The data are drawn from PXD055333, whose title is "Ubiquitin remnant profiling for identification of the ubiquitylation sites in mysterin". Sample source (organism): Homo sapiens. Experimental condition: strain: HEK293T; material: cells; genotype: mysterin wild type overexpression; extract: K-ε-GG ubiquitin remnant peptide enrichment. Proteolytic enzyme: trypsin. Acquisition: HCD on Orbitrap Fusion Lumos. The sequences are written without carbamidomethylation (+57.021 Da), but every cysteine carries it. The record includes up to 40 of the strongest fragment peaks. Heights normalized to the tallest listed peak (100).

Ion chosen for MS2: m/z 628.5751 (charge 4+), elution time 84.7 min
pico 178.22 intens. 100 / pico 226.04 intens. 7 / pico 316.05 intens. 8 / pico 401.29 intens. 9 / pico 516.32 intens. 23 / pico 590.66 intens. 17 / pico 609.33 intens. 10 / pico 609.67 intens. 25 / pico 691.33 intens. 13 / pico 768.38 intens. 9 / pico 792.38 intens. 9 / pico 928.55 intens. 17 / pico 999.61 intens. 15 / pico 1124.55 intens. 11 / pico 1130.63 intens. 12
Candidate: ATHYHLSSQVQEMAGK[GG]IDLLR
Confidence: 90%
Lower-ranked matches: nothing close
Theoretical neutral mass: 2510.2700 Da
Explained intensity: 38%
Cleavages seen: 6 of 20
Neutral mass: 2510.271 Da
Residues the ladder does not order: A1-V10, Q11-E12, G15-I17, L19-R21
Ion assignments: y3 at 401.29, y4 at 516.32, b12²⁺ at 691.33, b14²⁺ at 792.38, y7 at 928.55, y8 at 999.61, b10 at 1124.55, y9 at 1130.63